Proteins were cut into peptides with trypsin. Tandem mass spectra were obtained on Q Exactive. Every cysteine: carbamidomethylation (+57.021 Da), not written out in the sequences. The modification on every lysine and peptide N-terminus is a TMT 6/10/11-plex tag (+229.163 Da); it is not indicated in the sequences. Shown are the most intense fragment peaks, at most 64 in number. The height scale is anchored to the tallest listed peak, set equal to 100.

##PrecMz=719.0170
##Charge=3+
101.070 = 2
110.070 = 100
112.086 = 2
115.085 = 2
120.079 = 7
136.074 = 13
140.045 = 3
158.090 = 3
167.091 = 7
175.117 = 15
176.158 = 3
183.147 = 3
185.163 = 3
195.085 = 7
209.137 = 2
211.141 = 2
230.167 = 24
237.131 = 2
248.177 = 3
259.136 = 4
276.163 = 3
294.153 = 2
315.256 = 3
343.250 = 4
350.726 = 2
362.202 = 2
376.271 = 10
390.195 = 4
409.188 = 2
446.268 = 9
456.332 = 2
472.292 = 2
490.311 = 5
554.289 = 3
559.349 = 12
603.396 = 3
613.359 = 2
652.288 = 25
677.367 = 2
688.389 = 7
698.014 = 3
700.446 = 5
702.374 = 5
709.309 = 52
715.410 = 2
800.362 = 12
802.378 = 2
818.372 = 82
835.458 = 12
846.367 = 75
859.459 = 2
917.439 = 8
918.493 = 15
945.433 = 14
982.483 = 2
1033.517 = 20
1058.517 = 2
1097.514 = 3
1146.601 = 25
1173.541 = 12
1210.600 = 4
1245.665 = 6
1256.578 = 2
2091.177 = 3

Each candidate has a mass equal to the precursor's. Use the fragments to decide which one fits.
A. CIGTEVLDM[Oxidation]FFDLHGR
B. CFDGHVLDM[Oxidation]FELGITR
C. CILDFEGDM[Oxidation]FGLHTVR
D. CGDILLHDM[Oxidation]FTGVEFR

Final answer: B, CFDGHVLDM[Oxidation]FELGITR. Series b and y, matched ions: 2 for A, 16 for B, 2 for C and 3 for D.

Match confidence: 0.99
Peak identities: 175.117 y1, 276.163 y2, 446.268 y4, 559.349 y5, 688.389 y6, 835.458 y7, 982.483 y8, 1097.514 y9, 1210.600 y10, 390.195 b1, 652.288 b3, 709.309 b4, 846.367 b5, 945.433 b6, 1058.517 b7, 1173.541 b8, 158.090 y1-NH3, 259.136 y2-NH3, 918.493 y8-CH4SO, 1033.517 y9-CH4SO, 1146.601 y10-CH4SO, 1245.665 y11-CH4SO, 1256.578 b9-CH4SO, 362.202 a1, 818.372 a5, 917.439 a6, 167.091 internal GH-CO, 195.085 internal GH, 209.137 internal HV-CO, 237.131 internal HV, 294.153 internal GHV, 110.070 imm(H), 112.086 imm(R-NH3), 120.079 imm(F), 230.167 tag ion